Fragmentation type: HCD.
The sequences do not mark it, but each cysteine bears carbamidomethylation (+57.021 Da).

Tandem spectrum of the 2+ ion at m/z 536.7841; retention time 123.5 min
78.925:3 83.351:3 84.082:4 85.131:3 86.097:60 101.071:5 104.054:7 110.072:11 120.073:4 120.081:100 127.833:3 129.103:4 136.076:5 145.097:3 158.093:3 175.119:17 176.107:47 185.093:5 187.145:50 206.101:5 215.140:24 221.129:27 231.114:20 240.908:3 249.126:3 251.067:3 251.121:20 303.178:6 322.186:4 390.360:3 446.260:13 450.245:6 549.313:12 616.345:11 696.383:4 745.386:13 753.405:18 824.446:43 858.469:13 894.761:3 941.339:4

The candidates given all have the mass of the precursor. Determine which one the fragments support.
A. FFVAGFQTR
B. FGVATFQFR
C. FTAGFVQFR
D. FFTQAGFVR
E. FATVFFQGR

Candidate C, FTAGFVQFR.

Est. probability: 0.99
Annotated peaks: 120.081 is immonium F; 824.446 is y7; 221.129 is a2; 231.114 is b2-H2O; 753.405 is y6; 175.119 is y1; 549.313 is y4; 450.245 is y3; 101.071 is immonium Q; 322.186 is y2; 696.383 is y5; 158.093 is y1-NH3; 249.126 is b2